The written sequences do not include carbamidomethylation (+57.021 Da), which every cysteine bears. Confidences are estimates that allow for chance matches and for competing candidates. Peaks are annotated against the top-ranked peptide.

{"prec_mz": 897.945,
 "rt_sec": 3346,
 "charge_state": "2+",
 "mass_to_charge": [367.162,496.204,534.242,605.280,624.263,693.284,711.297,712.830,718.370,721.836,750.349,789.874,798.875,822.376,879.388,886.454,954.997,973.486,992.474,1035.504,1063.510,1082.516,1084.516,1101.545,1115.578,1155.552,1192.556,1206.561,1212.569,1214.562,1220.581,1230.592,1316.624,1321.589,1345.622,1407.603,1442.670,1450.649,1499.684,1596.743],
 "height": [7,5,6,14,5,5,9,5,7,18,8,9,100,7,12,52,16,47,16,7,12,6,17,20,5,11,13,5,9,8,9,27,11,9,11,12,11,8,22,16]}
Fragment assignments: {"y4": 534.242, "y5": 605.280, "y6": 718.370, "y8": 886.454, "y9": 973.486, "y10": 1101.545, "y11": 1230.592, "y12": 1345.622, "y13": 1442.670, "y13 2+": 721.836, "y14": 1499.684, "y14 2+": 750.349, "y15": 1596.743, "y15 2+": 798.875, "y10-NH3": 1084.516, "y11-H2O": 1212.569, "y13-H2O 2+": 712.830, "y15-H2O 2+": 789.874, "internal PGPD": 367.162, "internal PGPDE": 496.204, "internal PGPDEQ": 624.263}
Peptide: VVPGPDEQSPALAEEEK 0.99
Molecular formula: C77H123N19O30
Backbone bonds with an ion: 11 of 16
Peptide ends: one end was not made by the enzyme
Order not fixed by the main ion series: P10-A11, E14-K17

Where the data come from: The study's record names Homo sapiens and Toxoplasma gondii RH. Conditions of this sample: strain: RH AP2XII-1 mAID / AP2XI-2 mAID; material: infected human foreskin fibroblast cells; genotype: AP2XII-1 and AP2XI-2 conditional double knockdown (auxin-inducible degron); treatment: indole-3-acetic acid (AP2 depletion); time: 48 h; medium: DMEM with 10% fetal bovine serum. The peptides result from digestion with trypsin. Spectra from Q Exactive HF.